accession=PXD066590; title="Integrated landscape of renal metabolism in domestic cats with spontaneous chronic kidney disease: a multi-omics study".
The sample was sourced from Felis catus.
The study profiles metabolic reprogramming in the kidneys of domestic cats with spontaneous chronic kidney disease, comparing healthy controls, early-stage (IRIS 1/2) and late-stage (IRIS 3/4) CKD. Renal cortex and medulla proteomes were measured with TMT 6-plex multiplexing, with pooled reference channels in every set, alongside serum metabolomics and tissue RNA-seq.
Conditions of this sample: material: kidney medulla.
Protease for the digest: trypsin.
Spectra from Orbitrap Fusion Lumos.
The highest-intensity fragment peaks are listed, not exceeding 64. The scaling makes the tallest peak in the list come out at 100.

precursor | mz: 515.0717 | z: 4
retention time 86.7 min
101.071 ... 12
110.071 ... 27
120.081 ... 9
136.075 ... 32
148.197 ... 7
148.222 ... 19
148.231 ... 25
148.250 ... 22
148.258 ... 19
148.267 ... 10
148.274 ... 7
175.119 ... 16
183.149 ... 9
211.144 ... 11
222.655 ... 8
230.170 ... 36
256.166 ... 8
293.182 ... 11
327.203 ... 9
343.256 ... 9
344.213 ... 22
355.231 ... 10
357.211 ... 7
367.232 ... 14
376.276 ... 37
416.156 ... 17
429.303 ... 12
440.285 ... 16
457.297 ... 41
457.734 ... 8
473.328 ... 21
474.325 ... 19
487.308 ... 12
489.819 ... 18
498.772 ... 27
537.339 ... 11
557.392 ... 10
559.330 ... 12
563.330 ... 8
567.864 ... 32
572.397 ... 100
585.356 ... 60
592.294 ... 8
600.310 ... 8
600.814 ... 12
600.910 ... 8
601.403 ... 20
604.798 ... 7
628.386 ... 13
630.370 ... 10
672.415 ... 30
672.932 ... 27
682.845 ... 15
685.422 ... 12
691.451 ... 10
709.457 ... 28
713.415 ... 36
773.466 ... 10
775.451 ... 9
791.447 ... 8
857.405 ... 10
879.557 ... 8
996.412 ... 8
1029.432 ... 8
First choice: [+229.1629]-NIQQPLGVVAVHPVK[+229.1629] (near certain, 99%)
Molecular formula: C89[13C]8H163N23[15N]2O23
Calculated monoisotopic mass: 2056.2563 Da
Precursor mass error: +0.7 ppm
Matched intensity: 53%
Bonds covered: 10 of 14
Taxon: Felis catus
Measured neutral mass: 2056.258 Da
Residues the ladder does not order: P5-L6, G7-V8, A10-V11, P13-V14
Assigned peaks: y3 = 572.397, b3 = 585.356, b2 = 457.297, y1 = 376.276, b4 = 713.415, tag ion = 230.170, y9²⁺ = 567.864, y4 = 709.457, imm(H) = 110.071, y11²⁺ = 672.932, b1 = 344.213, y7²⁺ = 489.819, y6²⁺ = 440.285, internal PLGV = 367.232, a2 = 429.303, imm(Q) = 101.071, a4 = 685.422, internal PL = 211.144, internal PLGVVA = 537.339, y4²⁺ = 355.231, internal PL-CO = 183.149, internal GVVA = 327.203, internal GVV = 256.166, y6 = 879.557